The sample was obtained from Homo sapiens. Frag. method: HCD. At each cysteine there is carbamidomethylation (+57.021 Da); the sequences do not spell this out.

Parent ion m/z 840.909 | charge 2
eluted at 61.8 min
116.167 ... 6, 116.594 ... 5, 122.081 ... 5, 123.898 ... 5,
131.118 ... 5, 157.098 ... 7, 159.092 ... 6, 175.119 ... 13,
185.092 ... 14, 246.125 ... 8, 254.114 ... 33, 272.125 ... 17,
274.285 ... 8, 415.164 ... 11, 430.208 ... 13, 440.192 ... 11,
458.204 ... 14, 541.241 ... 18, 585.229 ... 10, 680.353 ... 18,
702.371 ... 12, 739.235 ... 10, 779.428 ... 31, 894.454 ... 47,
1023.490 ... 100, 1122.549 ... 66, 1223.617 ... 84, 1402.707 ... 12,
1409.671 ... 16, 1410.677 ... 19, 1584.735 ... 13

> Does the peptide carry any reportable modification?
Nope.

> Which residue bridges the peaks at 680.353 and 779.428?
Gap: 99.075 | Match: valine (V) | Residue mass: 99.068

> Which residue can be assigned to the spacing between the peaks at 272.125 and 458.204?
Spacing 186.079 -> tryptophan (W), residue mass 186.079.

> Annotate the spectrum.
175.119 is y(1) +R | 680.353 is y(5) | 779.428 is y(6) +V | 894.454 is y(7) +D | 1023.490 is y(8) +E | 1122.549 is y(9) +V | 1223.617 is y(10) +T | 1409.671 is y(11) +W | 185.092 is b(2) +PS | 272.125 is b(3) +S | 458.204 is b(4) +W | 254.114 is b(3)-18 | 440.192 is b(4)-18 | 541.241 is b(5)-18 | 157.098 is a(2) | 430.208 is a(4) | 159.092 is imm(W) | 1410.677 is y(11) 13C

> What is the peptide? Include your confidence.
* PSSWTVEDVMQFVR (confidence 0.99)

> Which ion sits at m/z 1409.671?
m/z 1409.671 is assigned as y(11), that is, the last 11 residues (WTVEDVMQFVR), charge 1+.